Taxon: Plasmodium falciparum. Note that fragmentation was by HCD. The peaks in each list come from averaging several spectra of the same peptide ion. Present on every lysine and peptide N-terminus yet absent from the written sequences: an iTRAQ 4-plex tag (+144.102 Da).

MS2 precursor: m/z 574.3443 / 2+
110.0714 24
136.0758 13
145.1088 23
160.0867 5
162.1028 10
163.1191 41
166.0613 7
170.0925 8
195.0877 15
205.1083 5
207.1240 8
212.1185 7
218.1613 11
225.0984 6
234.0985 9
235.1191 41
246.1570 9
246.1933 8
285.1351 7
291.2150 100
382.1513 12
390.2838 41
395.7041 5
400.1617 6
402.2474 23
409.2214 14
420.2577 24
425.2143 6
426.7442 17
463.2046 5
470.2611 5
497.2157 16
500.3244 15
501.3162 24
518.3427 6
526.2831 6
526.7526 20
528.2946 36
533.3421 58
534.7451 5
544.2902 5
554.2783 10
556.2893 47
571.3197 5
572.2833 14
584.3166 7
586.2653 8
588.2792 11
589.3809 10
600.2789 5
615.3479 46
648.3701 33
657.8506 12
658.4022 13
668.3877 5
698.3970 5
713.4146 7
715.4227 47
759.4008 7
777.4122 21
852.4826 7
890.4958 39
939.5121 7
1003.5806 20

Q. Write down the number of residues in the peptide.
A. A total of 7 residues.

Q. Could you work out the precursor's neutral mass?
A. Subtract 1.00728 from the m/z and multiply the result by 2: 1146.674 Da.

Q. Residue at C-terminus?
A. Lysine [K].

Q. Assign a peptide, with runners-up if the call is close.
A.
  LLEDIEK [very high, 99%]

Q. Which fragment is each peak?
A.
- y1, 291.2150
- y2, 420.2577
- y3, 533.3421
- y4, 648.3701
- y5, 777.4122
- y6, 890.4958
- b3, 500.3244
- b4, 615.3479
- y2-H2O, 402.2474
- y5-H2O, 759.4008
- tag ion, 145.1088

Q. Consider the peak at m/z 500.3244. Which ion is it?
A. The ion b3 gives the peak at m/z 500.3244; it corresponds to the first 3 residues (LLE), charge 1+.

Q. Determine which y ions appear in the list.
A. y1, y2, y3, y4, y5 and y6.